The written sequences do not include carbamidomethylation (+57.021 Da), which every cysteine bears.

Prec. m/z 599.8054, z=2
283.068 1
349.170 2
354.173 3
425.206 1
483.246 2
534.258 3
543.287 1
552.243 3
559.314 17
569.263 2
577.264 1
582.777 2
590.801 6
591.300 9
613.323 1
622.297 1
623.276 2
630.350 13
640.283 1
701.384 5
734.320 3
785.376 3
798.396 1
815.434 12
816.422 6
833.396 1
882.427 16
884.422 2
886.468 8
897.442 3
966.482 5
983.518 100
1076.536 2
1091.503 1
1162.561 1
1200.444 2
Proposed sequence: NTPANAAPISSR
Chance of being right: 99%
PTMs: none
Calculated monoisotopic mass: 1197.6102 Da
Error: -11.6 ppm
Intensity explained: 79%
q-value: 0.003
Protein: Nucleosome assembly protein (PDIGIT_LOCUS6380, A0A9W4UE43)
Protein's organism: Periconia digitata
Observed mass: 1197.596 Da
Order taken from the database: N1-T2, P8-R12
Peak identities: y10 at 983.518, y5 at 559.314, y6 at 630.350, y8 at 815.434, prec-NH3(2+) at 591.300, y9 at 886.468, prec-H2O(2+) at 590.801, y7 at 701.384, y10-NH3 at 966.482, b6-NH3 at 552.243, int. PANA at 354.173, b7-NH3 at 623.276, b6 at 569.263, b9-NH3 at 833.396, y6-NH3 at 613.323, b7-H2O at 622.297, y8-NH3 at 798.396

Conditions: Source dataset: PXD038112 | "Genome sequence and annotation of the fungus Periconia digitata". Sample from Periconia digitata. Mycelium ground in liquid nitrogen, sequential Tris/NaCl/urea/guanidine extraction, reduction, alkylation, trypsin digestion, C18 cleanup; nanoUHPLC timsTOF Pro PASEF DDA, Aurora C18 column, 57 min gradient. Sample details: strain: Y3 (CNCM I-4278); material: mycelium. Protease for the digest: trypsin. Instrument for these spectra: timsTOF Pro.